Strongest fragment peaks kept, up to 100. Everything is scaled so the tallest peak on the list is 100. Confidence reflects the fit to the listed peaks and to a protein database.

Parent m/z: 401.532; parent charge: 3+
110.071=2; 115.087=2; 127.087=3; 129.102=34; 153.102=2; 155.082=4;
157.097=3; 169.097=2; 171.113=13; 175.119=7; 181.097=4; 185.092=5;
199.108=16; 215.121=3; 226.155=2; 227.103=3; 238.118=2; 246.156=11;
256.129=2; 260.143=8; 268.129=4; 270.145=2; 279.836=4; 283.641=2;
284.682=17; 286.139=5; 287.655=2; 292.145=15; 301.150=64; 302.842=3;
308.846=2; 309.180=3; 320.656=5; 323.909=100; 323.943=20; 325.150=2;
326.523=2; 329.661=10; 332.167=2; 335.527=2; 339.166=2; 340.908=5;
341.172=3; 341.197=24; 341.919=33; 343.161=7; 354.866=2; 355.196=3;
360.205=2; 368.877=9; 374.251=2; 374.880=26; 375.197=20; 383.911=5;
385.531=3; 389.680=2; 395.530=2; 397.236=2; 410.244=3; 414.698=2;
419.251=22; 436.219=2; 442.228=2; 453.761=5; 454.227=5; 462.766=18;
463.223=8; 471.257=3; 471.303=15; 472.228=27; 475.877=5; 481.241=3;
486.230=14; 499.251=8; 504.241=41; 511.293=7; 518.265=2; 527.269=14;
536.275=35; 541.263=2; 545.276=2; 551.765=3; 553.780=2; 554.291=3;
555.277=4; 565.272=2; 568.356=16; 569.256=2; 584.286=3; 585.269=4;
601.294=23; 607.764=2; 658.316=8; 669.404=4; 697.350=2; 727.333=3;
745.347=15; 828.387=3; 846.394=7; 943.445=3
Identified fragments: y1 +R (175.12) | y2 +A (246.16) | y3 +E (375.20) | y4 +E (504.24) | y5 +P (601.29) | y5^2 (301.15) | y6 +G (658.32) | y6^2 (329.66) | y7 +S (745.35) | y8 +T (846.39) | y9 +P (943.45) | y9^2 (472.23) | y10^2 +K (536.28) | b2 +MK (260.14) | b5 +PTS (545.28) | b8 +GPE (828.39) | b8^2 (414.70) | y4-18 (486.23) | y5-18^2 (292.15) | y6-18^2 (320.66) | y7-18 (727.33) | y9-18^2 (463.22) | b5-18 (527.27) | b6-18 (584.29) | b6-17 (585.27) | b7-18^2 (341.17) | precursor-18^3 (395.53) | int. PTS-18 (268.13) | int. PTS (286.14) | int. PTSG (343.16) | int. PTSGPE (569.26)
Peptide: MKPTSGPEEAR
Conf.: high
Formula: C49H83N15O18S
Intensity explained: 42%

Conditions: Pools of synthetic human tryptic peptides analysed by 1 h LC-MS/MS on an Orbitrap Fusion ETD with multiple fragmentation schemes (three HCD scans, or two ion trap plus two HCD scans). Sample conditions: run type: standard. Fragmentation type: HCD. Material: synthetic peptides.